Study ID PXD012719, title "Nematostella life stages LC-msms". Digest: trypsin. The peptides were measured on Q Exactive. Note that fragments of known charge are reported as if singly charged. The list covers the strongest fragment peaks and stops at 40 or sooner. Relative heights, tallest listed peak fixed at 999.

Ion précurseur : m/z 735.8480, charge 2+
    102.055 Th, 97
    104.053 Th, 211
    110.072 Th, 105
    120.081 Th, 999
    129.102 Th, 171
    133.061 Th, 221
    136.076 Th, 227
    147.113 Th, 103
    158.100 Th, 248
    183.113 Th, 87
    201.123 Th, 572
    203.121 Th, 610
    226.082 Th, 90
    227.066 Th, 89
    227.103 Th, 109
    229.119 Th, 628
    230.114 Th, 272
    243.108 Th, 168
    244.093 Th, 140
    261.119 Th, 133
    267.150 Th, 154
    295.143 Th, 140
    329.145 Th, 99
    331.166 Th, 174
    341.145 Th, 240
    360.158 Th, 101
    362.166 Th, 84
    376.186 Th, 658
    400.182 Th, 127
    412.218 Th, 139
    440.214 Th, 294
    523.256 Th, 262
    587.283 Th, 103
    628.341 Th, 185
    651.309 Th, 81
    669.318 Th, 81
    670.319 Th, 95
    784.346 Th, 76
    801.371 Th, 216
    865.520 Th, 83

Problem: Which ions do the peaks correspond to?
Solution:
102.055 → E immonium
120.081 → F immonium
133.061 → y1
201.123 → a2
227.103 → internal-PE
229.119 → b2
230.114 → internal-TQ
243.108 → y2-H2O
244.093 → y2-NH3
261.119 → y2
267.150 → internal-FF-CO
295.143 → internal-FF
341.145 → internal-PEN
362.166 → y3
376.186 → b3
440.214 → internal-PENV
523.256 → b4
669.318 → internal-PENVTQ
670.319 → b5
784.346 → y7-NH3
801.371 → y7

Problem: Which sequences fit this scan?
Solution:
- DLFFFPENVTQN (firm, 99%)

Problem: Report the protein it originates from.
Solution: Caspase-3 (NEMVEDRAFT_v1g234845, A7S364), residues 381 to 392.

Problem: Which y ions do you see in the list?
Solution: y1, y2, y3 and y7.

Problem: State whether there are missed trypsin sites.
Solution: No missed cleavages.